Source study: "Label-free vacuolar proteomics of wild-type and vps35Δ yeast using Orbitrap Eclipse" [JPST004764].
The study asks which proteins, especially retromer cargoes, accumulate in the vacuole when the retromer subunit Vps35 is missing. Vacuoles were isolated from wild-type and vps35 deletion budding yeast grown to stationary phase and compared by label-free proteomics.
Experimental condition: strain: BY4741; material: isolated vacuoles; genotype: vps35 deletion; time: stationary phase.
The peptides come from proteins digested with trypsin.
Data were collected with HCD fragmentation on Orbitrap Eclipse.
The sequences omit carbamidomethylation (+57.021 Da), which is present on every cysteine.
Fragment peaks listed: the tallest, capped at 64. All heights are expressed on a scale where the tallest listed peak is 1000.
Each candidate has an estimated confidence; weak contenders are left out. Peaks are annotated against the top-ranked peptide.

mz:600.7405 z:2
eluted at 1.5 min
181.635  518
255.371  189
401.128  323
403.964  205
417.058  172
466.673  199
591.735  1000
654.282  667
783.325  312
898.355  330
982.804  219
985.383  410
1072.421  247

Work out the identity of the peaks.
654.282 is y5, 783.325 is y6, 898.355 is y7, 985.383 is y8, 1072.421 is y9, 401.128 is b4-NH3, 591.735 is p-H2O++

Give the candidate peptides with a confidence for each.
1. QSSDESDNYR	confident

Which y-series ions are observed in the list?
y5, y6, y7, y8 and y9.

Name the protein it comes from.
Nucleoporin NDC1 (NDC1, P32500), residues 477 to 486.